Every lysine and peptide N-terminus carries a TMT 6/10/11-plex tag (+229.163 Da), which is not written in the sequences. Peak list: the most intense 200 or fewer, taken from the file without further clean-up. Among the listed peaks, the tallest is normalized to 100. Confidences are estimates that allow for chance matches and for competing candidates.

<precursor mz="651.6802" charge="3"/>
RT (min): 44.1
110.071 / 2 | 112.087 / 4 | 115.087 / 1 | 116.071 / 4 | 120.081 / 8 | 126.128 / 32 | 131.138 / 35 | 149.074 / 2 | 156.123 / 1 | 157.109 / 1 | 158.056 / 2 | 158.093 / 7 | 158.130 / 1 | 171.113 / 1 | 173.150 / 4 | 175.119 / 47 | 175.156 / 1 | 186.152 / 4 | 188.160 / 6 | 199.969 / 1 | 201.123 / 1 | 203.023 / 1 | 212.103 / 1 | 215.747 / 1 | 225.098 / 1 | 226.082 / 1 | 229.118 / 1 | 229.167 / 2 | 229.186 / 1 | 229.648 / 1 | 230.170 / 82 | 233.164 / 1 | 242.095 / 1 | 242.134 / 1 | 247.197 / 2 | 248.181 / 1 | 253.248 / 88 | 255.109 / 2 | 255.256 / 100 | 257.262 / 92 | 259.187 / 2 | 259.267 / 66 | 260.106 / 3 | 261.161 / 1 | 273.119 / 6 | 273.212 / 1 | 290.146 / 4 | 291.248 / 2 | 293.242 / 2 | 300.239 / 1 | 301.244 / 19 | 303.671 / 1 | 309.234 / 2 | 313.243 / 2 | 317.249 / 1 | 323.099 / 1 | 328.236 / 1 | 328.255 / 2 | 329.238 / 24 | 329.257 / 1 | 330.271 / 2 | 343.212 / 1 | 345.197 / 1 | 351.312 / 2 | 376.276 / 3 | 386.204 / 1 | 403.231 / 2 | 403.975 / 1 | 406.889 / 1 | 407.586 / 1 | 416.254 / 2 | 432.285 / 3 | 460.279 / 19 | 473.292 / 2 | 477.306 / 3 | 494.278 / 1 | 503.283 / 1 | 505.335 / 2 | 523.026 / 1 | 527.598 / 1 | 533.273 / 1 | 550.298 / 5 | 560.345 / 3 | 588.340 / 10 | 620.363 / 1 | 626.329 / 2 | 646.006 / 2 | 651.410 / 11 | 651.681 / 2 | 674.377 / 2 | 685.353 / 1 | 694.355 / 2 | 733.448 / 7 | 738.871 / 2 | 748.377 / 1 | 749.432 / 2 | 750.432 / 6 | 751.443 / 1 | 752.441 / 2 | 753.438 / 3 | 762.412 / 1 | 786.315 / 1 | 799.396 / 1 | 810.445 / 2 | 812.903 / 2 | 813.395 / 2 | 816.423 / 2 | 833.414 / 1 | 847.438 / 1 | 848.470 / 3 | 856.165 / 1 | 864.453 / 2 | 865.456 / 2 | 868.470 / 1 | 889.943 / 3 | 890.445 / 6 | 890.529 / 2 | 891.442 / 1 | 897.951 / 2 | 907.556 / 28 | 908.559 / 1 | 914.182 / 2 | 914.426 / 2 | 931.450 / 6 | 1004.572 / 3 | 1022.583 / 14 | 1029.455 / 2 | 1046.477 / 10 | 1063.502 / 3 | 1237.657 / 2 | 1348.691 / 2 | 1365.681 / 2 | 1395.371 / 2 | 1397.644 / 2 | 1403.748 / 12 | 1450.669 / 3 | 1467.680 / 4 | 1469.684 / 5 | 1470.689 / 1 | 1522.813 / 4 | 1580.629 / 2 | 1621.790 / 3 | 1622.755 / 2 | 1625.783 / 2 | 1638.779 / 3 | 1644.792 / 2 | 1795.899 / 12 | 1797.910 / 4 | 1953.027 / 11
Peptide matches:
- VMQNNDDKFLDR, probability 99%
Mods: only the fixed ones; Monoisotopic mass: 1952.0191 Da; Mass error: -0.2 ppm; Cleavages seen: 11 of 11; Protein's organism: Pisum sativum; Residues whose order the peaks leave open: none
Annotated peaks:
175.119,y1
290.146,y2
403.231,y3
550.298,y4
907.556,y5
1022.583,y6
626.329,y8^2
812.903,y11^2
329.238,b1
460.279,b2
588.340,b3
816.423,b5
931.450,b6
1046.477,b7
1403.748,b8
157.109,y1-18
158.093,y1-17
273.119,y2-17
386.204,y3-17
533.273,y4-17
890.529,y5-17
1004.572,y6-18
503.283,y6-17^2
738.871,y10-17^2
685.353,b4-17
799.396,b5-17
914.426,b6-17
1029.455,b7-17
301.244,a1
432.285,a2
560.345,a3
646.006,precursor-17^3
651.681,precursor^3
1953.027,precursor
620.363,int DKF
733.448,int DKFL
112.087,imm R-17
120.081,imm F
230.170,intact tag
126.128,reporter
131.138,reporter
908.559,y5 isotope

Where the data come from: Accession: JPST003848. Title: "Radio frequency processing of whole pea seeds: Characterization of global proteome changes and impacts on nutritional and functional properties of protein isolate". Taxonomy: Lathyrus oleraceus subsp. oleraceus. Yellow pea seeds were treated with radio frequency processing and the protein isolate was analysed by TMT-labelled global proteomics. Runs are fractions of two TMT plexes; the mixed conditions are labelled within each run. Sample conditions: material: seed protein isolate. Digestion was done with trypsin. The instrument was Q Exactive.